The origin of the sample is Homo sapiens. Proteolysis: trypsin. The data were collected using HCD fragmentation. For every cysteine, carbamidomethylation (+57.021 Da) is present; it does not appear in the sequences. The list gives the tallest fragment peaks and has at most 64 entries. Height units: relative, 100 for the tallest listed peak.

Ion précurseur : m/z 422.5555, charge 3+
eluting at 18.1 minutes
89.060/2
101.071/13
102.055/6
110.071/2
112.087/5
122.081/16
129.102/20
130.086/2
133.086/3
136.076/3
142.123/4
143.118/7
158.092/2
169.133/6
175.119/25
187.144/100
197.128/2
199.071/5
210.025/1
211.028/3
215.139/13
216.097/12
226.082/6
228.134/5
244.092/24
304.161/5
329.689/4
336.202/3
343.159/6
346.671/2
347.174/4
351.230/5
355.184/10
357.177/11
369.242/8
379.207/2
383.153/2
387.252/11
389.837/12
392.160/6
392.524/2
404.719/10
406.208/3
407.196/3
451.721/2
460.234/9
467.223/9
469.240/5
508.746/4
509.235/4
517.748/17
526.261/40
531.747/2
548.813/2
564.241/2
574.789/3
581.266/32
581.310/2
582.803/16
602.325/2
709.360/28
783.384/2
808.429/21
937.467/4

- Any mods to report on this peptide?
  No modifications to list.

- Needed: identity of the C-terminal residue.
  The residue is arginine (R).

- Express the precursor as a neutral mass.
  That works out to 1264.645 Da: (m/z − 1.00728) × 3.

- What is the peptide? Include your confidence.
  TLNEVKNYER, probability 99%

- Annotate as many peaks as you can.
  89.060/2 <none>
101.071/13 <none>
102.055/6 <E immonium>
110.071/2 <none>
112.087/5 <R-NH3 immonium>
122.081/16 <none>
129.102/20 <none>
130.086/2 <none>
133.086/3 <none>
136.076/3 <Y immonium>
142.123/4 <none>
143.118/7 <none>
158.092/2 <y1-NH3+>
169.133/6 <none>
175.119/25 <y1+>
187.144/100 <a2+>
197.128/2 <b2-H2O+>
199.071/5 <none>
210.025/1 <none>
211.028/3 <none>
215.139/13 <b2+>
216.097/12 <internal-NE-CO>
226.082/6 <internal-NE-H2O>
228.134/5 <internal-LN>
244.092/24 <internal-NE>
304.161/5 <y2+>
329.689/4 <none>
336.202/3 <none>
343.159/6 <internal-NEV>
346.671/2 <y5-NH3++>
347.174/4 <none>
351.230/5 <none>
355.184/10 <y5++>
357.177/11 <internal-LNE>
369.242/8 <none>
379.207/2 <none>
383.153/2 <none>
387.252/11 <none>
389.837/12 <none>
392.160/6 <none>
392.524/2 <none>
404.719/10 <y6++>
406.208/3 <internal-KNY>
407.196/3 <none>
451.721/2 <none>
460.234/9 <y7-H2O++>
467.223/9 <y3+>
469.240/5 <y7++>
508.746/4 <none>
509.235/4 <none>
517.748/17 <y8-NH3++>
526.261/40 <y8++>
531.747/2 <none>
548.813/2 <none>
564.241/2 <y4-NH3+>
574.789/3 <none>
581.266/32 <y4+>
581.310/2 <none>
582.803/16 <y9++>
602.325/2 <none>
709.360/28 <y5+>
783.384/2 <none>
808.429/21 <y6+>
937.467/4 <y7+>